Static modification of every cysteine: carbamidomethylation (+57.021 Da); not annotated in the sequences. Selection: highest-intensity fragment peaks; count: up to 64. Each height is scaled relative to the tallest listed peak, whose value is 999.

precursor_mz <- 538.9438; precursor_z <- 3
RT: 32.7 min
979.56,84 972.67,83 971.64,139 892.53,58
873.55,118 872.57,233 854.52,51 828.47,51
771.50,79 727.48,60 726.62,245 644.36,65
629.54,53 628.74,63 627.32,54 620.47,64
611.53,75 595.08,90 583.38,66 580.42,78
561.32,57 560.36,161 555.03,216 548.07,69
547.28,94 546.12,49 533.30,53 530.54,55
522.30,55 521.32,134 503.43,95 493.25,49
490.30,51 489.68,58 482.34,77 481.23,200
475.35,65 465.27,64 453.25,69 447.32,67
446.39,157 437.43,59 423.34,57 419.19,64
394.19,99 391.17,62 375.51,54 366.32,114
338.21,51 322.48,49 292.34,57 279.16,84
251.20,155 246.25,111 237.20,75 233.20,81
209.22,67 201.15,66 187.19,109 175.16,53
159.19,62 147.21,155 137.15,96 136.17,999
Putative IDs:
1) YDDLHVTSTHSLVK (prob. 99%)
Modified residues: none
Formula: C71H111N19O24
Bond coverage: 11 of 13
Protein's organism: Trypanosoma brucei
Order not fixed by the main ion series: S8-T9, S11-L12
Peak assignments: 136.17 Y immonium; 147.21 y1; 246.25 y2; 251.20 a2; 279.16 b2; 394.19 b3; 446.39 y4; 555.03 y10 2+; 583.38 y5; 611.53 y11 2+; 644.36 b5; 726.62 y13 2+; 771.50 y7; 854.52 y8-H2O; 872.57 y8; 873.55 y8 iso1; 971.64 y9; 972.67 y9 iso1

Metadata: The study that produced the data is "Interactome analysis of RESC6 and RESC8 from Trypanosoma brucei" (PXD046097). Taxon: Trypanosoma brucei. Conditions of this sample: strain: procyclic form 29-13; material: mitochondrial extract; extract: streptavidin pulldown of biotinylated proteins; genotype: RESC6-TurboID, RESC14 RNAi. The digestion used trypsin. How were the spectra acquired? On Orbitrap Fusion Lumos, using HCD. Fragment tolerance: 0.5 m/z.